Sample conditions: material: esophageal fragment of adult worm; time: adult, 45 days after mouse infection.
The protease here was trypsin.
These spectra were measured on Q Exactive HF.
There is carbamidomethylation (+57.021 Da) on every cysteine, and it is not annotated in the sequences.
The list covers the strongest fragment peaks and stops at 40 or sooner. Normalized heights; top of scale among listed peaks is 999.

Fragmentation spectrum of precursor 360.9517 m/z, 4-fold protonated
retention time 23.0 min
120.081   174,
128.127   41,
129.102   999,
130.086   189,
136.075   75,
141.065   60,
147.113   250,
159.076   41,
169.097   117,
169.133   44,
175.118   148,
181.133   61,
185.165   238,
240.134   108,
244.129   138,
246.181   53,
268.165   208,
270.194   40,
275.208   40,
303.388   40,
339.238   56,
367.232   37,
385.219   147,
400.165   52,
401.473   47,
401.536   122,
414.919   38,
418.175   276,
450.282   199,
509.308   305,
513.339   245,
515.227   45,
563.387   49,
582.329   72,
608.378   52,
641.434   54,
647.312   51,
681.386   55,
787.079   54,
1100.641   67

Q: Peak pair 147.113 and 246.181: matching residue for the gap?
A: gap=99.068; residue=valine (V); residue mass=99.068

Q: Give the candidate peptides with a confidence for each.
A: KECPVGEKPAVVK
Conf.: secure, 99%
Lower-ranked matches: n/a

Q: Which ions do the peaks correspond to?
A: y1-H2O = 129.102, y1-NH3 = 130.086, y1 = 147.113, b2-H2O = 240.134, y2 = 246.181, int PAV = 268.165, int PAVV = 367.232, b3-H2O = 400.165, b3 = 418.175, y5 = 513.339, b4 = 515.227, y6 = 641.434

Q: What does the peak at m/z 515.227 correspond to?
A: The peak at m/z 515.227 belongs to b4, i.e. the first 4 residues (KECP), charge 1+.

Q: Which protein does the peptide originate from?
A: 40S ribosomal protein S15 (G4VJN9), residues 65 to 77.

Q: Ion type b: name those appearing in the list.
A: b3 and b4.